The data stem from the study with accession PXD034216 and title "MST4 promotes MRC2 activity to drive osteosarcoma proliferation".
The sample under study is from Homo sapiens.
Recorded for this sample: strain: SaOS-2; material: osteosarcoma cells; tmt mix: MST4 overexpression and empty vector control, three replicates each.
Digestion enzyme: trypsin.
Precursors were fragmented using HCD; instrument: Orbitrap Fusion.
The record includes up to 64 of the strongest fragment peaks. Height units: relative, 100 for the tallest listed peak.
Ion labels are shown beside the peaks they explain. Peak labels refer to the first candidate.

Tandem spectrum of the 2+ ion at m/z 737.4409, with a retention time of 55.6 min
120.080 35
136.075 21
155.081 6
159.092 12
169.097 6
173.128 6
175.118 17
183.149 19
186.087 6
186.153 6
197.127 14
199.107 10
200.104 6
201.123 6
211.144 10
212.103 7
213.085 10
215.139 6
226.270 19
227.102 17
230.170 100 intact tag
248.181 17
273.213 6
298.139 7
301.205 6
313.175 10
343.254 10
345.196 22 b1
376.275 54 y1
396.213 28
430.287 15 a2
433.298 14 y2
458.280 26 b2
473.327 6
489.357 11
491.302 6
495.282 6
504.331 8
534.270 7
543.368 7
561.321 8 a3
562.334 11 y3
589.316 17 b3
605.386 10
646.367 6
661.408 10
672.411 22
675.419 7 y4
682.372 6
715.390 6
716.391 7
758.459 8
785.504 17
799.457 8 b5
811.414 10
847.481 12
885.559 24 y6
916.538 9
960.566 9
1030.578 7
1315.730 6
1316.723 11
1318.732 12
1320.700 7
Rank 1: [TMT6plex]-DLMPLLEGK[TMT6plex] - 99%
Modified residues: a TMT 6/10/11-plex tag on the N-terminus and a TMT 6/10/11-plex tag on K9; Theoretical neutral mass: 1472.8678 Da; Bond coverage: 7 of 8; Neutral mass: 1472.867 Da